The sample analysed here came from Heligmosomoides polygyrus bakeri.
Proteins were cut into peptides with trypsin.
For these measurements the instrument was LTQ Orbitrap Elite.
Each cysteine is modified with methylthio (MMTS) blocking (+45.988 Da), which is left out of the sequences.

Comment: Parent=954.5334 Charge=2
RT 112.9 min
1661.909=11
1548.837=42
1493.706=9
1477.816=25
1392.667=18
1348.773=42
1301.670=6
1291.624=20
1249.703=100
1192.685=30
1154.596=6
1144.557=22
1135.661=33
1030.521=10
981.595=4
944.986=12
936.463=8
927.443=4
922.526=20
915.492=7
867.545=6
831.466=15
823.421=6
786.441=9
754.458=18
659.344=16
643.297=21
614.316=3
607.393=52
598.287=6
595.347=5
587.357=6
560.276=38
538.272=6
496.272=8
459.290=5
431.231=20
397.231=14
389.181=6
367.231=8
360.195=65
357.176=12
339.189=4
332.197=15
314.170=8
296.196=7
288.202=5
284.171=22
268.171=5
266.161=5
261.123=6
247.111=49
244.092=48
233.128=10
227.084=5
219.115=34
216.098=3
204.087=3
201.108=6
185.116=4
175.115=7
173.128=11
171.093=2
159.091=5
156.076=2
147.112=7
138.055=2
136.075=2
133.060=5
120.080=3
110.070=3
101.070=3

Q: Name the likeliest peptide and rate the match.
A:
* M[Oxidation]VIAEVGGPGNLFPIIHK (confidence 90%)

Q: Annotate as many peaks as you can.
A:
m/z 110.070: immonium H
m/z 120.080: immonium F
m/z 147.112: y1
m/z 219.115: a2
m/z 247.111: b2
m/z 266.161: y2-H2O
m/z 284.171: y2
m/z 296.196: b3-CH4SO
m/z 314.170: internal IAE
m/z 332.197: a3
m/z 357.176: internal AEVG
m/z 360.195: b3
m/z 367.231: b4-CH4SO
m/z 431.231: b4
m/z 560.276: b5
m/z 595.347: b6-CH4SO
m/z 607.393: y5
m/z 659.344: b6
m/z 754.458: y6
m/z 831.466: y16++
m/z 867.545: y7
m/z 922.526: prec-CH4SO++
m/z 981.595: y8
m/z 1135.661: y10
m/z 1154.596: b12
m/z 1192.685: y11
m/z 1249.703: y12
m/z 1348.773: y13
m/z 1477.816: y14
m/z 1548.837: y15

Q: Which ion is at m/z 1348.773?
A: The annotation at m/z 1348.773 is y13, which stands for the last 13 residues (VGGPGNLFPIIHK), charge 1+.

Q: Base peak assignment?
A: You are looking at y12 at m/z 1249.703, which corresponds to the last 12 residues (GGPGNLFPIIHK), charge 1+.